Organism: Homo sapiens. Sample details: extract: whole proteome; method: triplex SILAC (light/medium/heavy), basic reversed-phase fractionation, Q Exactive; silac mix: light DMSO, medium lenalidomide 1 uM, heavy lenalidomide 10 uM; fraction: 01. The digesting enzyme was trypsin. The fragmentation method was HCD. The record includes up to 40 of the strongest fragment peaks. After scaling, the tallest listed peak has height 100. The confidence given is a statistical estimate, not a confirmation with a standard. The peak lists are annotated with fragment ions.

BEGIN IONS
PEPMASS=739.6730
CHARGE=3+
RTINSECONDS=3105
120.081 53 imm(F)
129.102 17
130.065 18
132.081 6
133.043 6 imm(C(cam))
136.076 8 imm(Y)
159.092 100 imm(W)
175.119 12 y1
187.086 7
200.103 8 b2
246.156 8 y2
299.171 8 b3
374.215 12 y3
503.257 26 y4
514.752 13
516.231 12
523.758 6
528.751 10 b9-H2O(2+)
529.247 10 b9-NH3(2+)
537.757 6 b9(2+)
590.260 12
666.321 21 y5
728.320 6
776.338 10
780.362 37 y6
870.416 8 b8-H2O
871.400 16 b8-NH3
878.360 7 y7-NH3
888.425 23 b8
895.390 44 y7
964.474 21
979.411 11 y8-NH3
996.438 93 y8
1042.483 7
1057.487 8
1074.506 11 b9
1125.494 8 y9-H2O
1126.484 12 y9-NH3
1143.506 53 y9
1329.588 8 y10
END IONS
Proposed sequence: QAVKETC(cam)AWFTDNYEQAR
Chance of being right: 99%
PTMs: carbamidomethylation on C7; Theoretical neutral mass: 2215.9957 Da; Mass error: +0.7 ppm; Share of listed intensity explained: 81%; Cleavages seen: 12 of 17; Taxon: Homo sapiens; Observed mass: 2215.997 Da; Order taken from the database: Q1-A2, K4-A8